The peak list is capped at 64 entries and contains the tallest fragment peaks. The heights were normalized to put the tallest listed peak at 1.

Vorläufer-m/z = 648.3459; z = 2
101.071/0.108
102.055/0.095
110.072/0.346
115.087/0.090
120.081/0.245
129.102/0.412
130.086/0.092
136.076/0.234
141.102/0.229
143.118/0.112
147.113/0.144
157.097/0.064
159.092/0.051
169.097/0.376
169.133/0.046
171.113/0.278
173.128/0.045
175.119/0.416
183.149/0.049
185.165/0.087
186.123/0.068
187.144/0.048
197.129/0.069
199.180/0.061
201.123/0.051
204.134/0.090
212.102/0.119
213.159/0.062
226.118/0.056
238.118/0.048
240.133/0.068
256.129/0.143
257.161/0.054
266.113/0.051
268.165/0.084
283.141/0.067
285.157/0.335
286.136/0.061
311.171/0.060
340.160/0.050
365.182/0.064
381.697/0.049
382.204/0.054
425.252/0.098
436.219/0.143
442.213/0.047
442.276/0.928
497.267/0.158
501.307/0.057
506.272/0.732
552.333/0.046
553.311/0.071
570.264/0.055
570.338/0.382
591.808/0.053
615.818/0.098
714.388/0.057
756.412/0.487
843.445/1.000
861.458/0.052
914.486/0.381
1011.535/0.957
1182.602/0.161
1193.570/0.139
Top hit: IGNPASWQPAVR
Probability: 0.99
Elemental formula: C58H90N18O16
Theoretical neutral mass: 1294.6782 Da
Precursor error: -0.7 ppm
Share of listed intensity explained: 72%
Backbone bonds with an ion: 9 of 11
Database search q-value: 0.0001
Neutral mass: 1294.677 Da
Residues the ladder does not order: P9-V11
Annotated peaks: 175.119 is y1 +R, 442.276 is y4 +PAV, 570.338 is y5 +Q, 756.412 is y6 +W, 843.445 is y7 +S, 914.486 is y8 +A, 1011.535 is y9 +P, 506.272 is y9^2+, 1182.602 is y11 +GN, 591.808 is y11^2+, 171.113 is b2 +IG, 285.157 is b3 +N, 382.204 is b4 +P, 425.252 is y4-NH3, 553.311 is y5-NH3, 497.267 is y9-H2O^2+, 365.182 is b4-NH3, 436.219 is b5-NH3, 143.118 is a2, 257.161 is a3, 141.102 is internal-PA-CO, 169.097 is internal-PA, 212.102 is internal-NP, 226.118 is internal-QP, 238.118 is internal-PAS-H2O, 256.129 is internal-PAS, 268.165 is internal-PAV, 283.141 is internal-NPA, 340.160 is internal-GNPA, 570.264 is internal-PASWQ, 101.071 is immonium Q, 159.092 is immonium W

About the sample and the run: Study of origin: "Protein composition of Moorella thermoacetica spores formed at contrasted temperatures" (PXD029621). Taxon: Moorella thermoacetica ATCC 39073. Conditions of this sample: strain: ATCC 39073; material: spores; treatment: sporulation at 55 °C; medium: meat liver agar; extract: total spore protein extract. Protease used: trypsin. The fragmentation method was HCD, and the measurements were made on Exactive Plus.